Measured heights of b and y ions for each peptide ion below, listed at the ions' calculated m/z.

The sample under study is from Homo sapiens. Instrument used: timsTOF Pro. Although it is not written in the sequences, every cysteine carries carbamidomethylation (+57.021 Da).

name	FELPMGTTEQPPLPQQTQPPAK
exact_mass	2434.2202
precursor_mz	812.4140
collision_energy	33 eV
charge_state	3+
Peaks
1301.721[9.2] "y12"
1231.566[24.9] "b11"
1204.668[15.1] "y11"
1134.514[34.1] "b10"
1107.616[5.9] "y10"
1080.062[6.1] "y20^2"
1023.520[28.2] "y19^2"
1006.455[12.3] "b9"
994.532[27.7] "y9"
909.473[21.5] "y17^2"
897.479[18.7] "y8"
877.412[8.4] "b8"
776.365[22.9] "b7"
769.420[9.5] "y7"
715.394[34.6] "y13^2"
675.317[14.5] "b6"
651.364[72.1] "y12^2"
641.362[15.1] "y6"
618.296[15.4] "b5"
602.838[24.3] "y11^2"
540.314[14.2] "y5"
497.769[100.0] "y9^2"
487.255[12.3] "b4"
412.255[42.5] "y4"
390.202[13.1] "b3"
315.203[16.2] "y3"
277.118[17.6] "b2"
218.150[17.6] "y2"

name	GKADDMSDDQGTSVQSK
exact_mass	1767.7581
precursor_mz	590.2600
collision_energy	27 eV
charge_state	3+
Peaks
1151.517[17.4] "y11"
1120.421[26.1] "b11"
1063.400[41.3] "b10"
949.458[46.3] "y9"
935.341[8.3] "b9"
856.376[27.5] "y16^2"
834.432[56.4] "y8"
820.314[32.1] "b8"
768.318[25.7] "b15^2"
706.373[76.6] "y7"
705.287[38.1] "b7"
699.296[18.3] "y13^2"
649.352[66.5] "y6"
618.255[100.0] "b6"
611.238[39.5] "b12^2"
576.262[48.6] "y11^2"
548.304[49.1] "y5"
532.203[33.5] "b10^2"
487.215[67.9] "b5"
475.233[51.4] "y9^2"
468.174[28.9] "b9^2"
461.272[29.3] "y4"
417.719[67.0] "y8^2"
372.188[32.1] "b4"
362.203[30.3] "y3"
234.145[42.2] "y2"

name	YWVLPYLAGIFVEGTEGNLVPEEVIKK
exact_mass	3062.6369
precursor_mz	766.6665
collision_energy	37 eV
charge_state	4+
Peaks
1225.715[43.1] "y11"
1176.645[6.2] "b10"
1063.561[22.6] "b9"
1054.651[35.6] "y9"
944.507[46.6] "y17^2"
941.567[23.3] "y8"
935.503[65.1] "b7"
870.973[6.2] "y16^2"
842.498[100.0] "y7"
822.419[30.8] "b6"
756.917[74.7] "y14^2"
659.355[34.9] "b5"
616.403[56.2] "y5"
562.302[38.4] "b4"
449.218[70.6] "b3"
388.292[60.9] "y3"
350.150[37.0] "b2"

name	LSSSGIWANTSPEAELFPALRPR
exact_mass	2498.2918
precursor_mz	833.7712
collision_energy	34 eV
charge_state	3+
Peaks
1201.585[45.6] "b12"
1193.611[31.2] "y22^2"
1034.552[26.9] "y18^2"
978.010[39.4] "y17^2"
884.971[100.0] "y16^2"
849.452[53.8] "y15^2"
792.431[42.5] "y14^2"
741.907[63.1] "y13^2"
731.372[34.4] "b7"
709.447[35.6] "y6"
698.391[21.9] "y12^2"
545.293[67.5] "b6"
432.209[13.1] "b5"

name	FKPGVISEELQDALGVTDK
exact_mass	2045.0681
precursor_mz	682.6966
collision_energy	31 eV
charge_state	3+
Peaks
1414.721[22.3] "b13"
1188.611[29.3] "y11"
1100.599[38.1] "b10"
1059.568[20.0] "y10"
987.515[44.7] "b9"
946.484[88.8] "y9"
885.960[27.4] "y17^2"
858.472[37.7] "b8"
842.451[31.6] "b16^2"
818.425[58.2] "y8"
764.406[20.9] "b14^2"
729.429[21.4] "b7"
707.864[38.1] "b13^2"
703.398[100.0] "y7"
702.846[8.8] "y13^2"
672.346[50.7] "b12^2"
659.330[29.8] "y12^2"
642.397[54.9] "b6"
632.361[73.5] "y6"
614.832[27.4] "b11^2"
550.803[33.5] "b10^2"
530.288[64.6] "y10^2"
529.313[71.6] "b5"
519.277[66.5] "y5"
473.746[53.0] "y9^2"
462.256[37.7] "y4"
430.245[61.9] "b4"
429.740[38.6] "b8^2"
363.187[65.6] "y3"
276.171[47.9] "b2"
262.140[18.6] "y2"

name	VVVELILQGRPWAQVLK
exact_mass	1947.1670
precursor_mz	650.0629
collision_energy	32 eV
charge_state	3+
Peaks
1295.758[42.4] "y11"
997.594[28.2] "y8"
875.522[63.3] "y15^2"
841.493[21.5] "y7"
825.988[30.5] "y14^2"
761.467[55.9] "y13^2"
704.925[100.0] "y12^2"
653.423[28.8] "b6"
648.383[30.5] "y11^2"
591.841[40.1] "y10^2"
558.361[40.7] "y5"
554.348[26.6] "b10^2"
487.324[33.3] "y4"
298.213[39.0] "b3"
260.197[51.4] "y2"

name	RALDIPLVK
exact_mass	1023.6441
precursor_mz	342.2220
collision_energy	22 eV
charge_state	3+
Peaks
569.341[39.6] "b5"
456.318[83.5] "y4"
456.257[100.0] "b4"
359.265[22.0] "y3"
341.230[97.8] "b3"
246.181[80.2] "y2"

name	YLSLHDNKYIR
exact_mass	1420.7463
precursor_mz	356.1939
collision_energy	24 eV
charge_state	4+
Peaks
945.490[50.7] "y7"
808.431[6.6] "y6"
729.357[45.6] "b6"
693.404[45.6] "y5"
579.361[100.0] "y4"
573.307[92.6] "y9^2"
473.249[76.5] "y7^2"
451.266[62.5] "y3"
422.203[86.8] "b7^2"
404.719[15.4] "y6^2"
288.203[55.1] "y2"

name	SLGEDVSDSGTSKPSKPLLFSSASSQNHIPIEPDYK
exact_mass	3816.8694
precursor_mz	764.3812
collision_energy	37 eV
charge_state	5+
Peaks
1073.544[39.1] "y19^2"
960.460[11.4] "y17^2"
886.926[4.9] "y16^2"
861.435[27.7] "y7"
764.383[49.5] "y6"
764.376[30.4] "y13^2"
522.256[41.3] "y4"
502.214[100.0] "b5"

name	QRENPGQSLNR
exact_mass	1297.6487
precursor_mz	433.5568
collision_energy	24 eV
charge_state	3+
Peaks
771.411[61.3] "y7"
682.327[37.2] "b6"
674.358[42.3] "y6"
617.337[46.7] "y5"
528.253[82.5] "b4"
489.278[100.0] "y4"
414.210[49.6] "b3"
405.696[67.1] "b7^2"
402.246[57.7] "y3"
386.209[64.3] "y7^2"
289.162[56.9] "y2"

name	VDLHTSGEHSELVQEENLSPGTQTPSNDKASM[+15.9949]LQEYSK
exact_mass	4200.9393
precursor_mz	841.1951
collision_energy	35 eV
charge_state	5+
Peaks
1149.550[55.7] "y21^2"
1093.008[39.2] "y20^2"
1063.480[36.9] "b10"
1052.993[50.6] "b19^2"
1049.491[36.9] "y19^2"
1009.477[77.3] "b18^2"
1001.461[39.2] "y8"
1000.965[40.3] "y18^2"
976.448[34.7] "b9"
952.935[52.8] "b17^2"
921.931[53.4] "y16^2"
895.913[52.3] "b16^2"
857.901[23.3] "y15^2"
831.392[40.9] "b15^2"
807.377[51.1] "y14^2"
766.871[30.7] "b14^2"
715.335[25.6] "y12^2"
702.841[67.0] "b13^2"
658.314[40.3] "y11^2"
653.325[23.3] "b6"
653.307[100.0] "b12^2"
596.765[38.1] "b11^2"
566.293[34.7] "b5"
397.208[30.1] "y3"

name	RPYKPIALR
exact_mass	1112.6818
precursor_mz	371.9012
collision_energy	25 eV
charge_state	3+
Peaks
569.377[100.0] "y5"
545.319[62.6] "b4"
472.324[50.4] "y4"
417.224[57.3] "b3"
359.240[46.6] "y3"
321.690[70.2] "b5^2"
288.203[67.2] "y2"
254.161[79.4] "b2"

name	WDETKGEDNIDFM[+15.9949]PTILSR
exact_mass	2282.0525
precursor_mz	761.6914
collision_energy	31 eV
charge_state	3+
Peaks
1450.612[9.3] "b12"
1303.544[15.5] "b11"
1188.517[9.0] "b10"
1095.550[19.5] "y9"
1075.433[8.8] "b9"
1048.994[5.0] "y18^2"
1011.462[14.0] "b17^2"
980.523[25.8] "y8"
961.390[19.0] "b8"
954.920[19.0] "b16^2"
926.959[17.8] "y16^2"
898.378[2.5] "b15^2"
846.363[10.3] "b7"
833.455[28.6] "y7"
812.388[16.0] "y14^2"
799.327[27.3] "b13^2"
725.810[23.1] "b12^2"
717.320[4.5] "b6"
686.420[100.0] "y6"
660.299[29.8] "b5"
652.276[37.8] "b11^2"
604.821[22.3] "y10^2"
594.762[13.8] "b10^2"
589.367[19.0] "y5"
548.279[20.8] "y9^2"
538.220[49.9] "b9^2"
532.204[19.8] "b4"
490.765[35.1] "y8^2"
488.319[16.3] "y4"
431.156[2.8] "b3"
417.231[25.6] "y7^2"
375.235[23.3] "y3"
343.713[47.6] "y6^2"
262.151[27.1] "y2"

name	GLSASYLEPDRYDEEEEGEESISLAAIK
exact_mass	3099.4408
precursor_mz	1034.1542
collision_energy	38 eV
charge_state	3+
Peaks
1343.124[45.4] "y23^2"
1261.593[14.4] "y22^2"
1246.652[21.3] "y12"
1205.051[42.6] "y21^2"
1149.980[57.9] "b20^2"
1140.529[41.7] "y20^2"
1117.610[44.0] "y11"
1092.003[30.6] "y19^2"
1060.589[48.6] "y10"
1034.490[60.2] "y18^2"
992.426[61.6] "b17^2"
931.546[15.3] "y9"
927.905[32.4] "b16^2"
863.384[40.3] "b15^2"
821.404[35.6] "b8"
802.503[40.7] "y8"
798.862[66.7] "b14^2"
752.872[45.8] "y14^2"
734.341[42.6] "b13^2"
715.471[9.3] "y7"
692.361[100.0] "b7"
602.387[44.9] "y6"
579.277[32.9] "b6"
559.309[24.1] "y11^2"
515.355[12.0] "y5"
402.271[25.9] "y4"
331.234[28.2] "y3"
329.182[32.9] "b4"